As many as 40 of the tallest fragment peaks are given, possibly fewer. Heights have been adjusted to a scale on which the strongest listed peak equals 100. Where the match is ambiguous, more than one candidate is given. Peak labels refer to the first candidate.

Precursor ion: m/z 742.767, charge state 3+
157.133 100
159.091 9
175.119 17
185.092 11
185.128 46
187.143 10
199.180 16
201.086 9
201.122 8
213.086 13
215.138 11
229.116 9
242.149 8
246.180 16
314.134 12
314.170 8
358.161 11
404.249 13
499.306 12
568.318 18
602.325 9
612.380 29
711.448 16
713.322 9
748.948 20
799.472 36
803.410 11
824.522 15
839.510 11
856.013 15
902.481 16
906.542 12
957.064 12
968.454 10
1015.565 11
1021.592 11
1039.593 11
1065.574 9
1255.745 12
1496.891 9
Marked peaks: 157.133: a2+, 185.128: b2+, 187.143: internal TL-CO, 201.122: internal IS, 215.138: internal TL, 242.149: internal GAL, 246.180: y2+, 314.170: b3+, 404.249: y4+, 748.948: y14++, 799.472: y15++, 824.522: y8+, 856.013: y16++, 906.542: y17++, 957.064: y18++, 1021.592: y19++, 1255.745: y11+, 1496.891: y14+
Best match: AIETTLTGALFQRPPLISAVK
Probability correct: 99%
Formula: C102H172N26O29 | Calculated mass: 2225.2784 Da | Explained intensity: 56% | Backbone bonds with an ion: 10 of 20 | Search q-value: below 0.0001 | Protein's organism: Phaeodactylum tricornutum | Precursor neutral mass: 2225.279 Da

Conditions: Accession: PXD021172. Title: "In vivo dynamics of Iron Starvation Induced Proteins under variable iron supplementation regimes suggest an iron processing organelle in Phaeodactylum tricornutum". The sample under study is from Phaeodactylum tricornutum. Proteins were digested with trypsin. These spectra were measured on Q Exactive Plus.